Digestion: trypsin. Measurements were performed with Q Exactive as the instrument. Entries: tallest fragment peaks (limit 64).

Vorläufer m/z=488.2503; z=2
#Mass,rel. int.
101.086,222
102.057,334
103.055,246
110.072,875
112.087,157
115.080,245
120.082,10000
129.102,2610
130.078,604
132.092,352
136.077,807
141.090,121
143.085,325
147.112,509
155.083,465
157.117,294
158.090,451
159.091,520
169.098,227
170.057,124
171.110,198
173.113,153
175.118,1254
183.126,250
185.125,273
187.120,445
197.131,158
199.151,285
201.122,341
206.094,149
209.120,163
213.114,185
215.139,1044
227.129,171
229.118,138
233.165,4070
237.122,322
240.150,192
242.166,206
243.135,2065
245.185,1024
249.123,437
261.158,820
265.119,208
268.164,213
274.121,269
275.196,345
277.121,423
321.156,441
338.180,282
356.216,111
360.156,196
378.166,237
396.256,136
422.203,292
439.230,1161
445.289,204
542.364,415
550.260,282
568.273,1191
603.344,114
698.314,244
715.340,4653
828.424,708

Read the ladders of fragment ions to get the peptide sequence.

Precursor: m/z 488.2503; charge: 2+; neutral mass: 974.486 Da.

Beginning at water plus a proton (19.018), read the y ions from the C-terminus:
y1 175.118: +156.100 = R
y2 338.180: +163.062 = Y
y3 439.230: +101.050 = T
y4 568.273: +129.043 = E
y5 715.340: +147.067 = F
y6 828.424: +113.084 = L/I
What remains between the final y ion and the whole peptide (MH+)? 147.07 = F

Record: peptide FLFETYR, matched; mass 974.486 Da, calculated. The steps do not tell L from I, so the letters chosen there are not shown by the ladders.

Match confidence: secure
Fragment matches: imm(F) 120.08; y5 715.34; a2 233.17; y1 175.12; y4 568.27; y3 439.23; b2 261.16; imm(Y) 136.08; y6 828.42; y1-NH3 158.09; y2-NH3 321.16; int(TY-CO) 237.12; y3-NH3 422.20; y2 338.18; y4-H2O 550.26; y5-NH3 698.31; int(FET) 378.17; int(TY) 265.12; int(FET-H2O) 360.16; imm(R-NH3) 112.09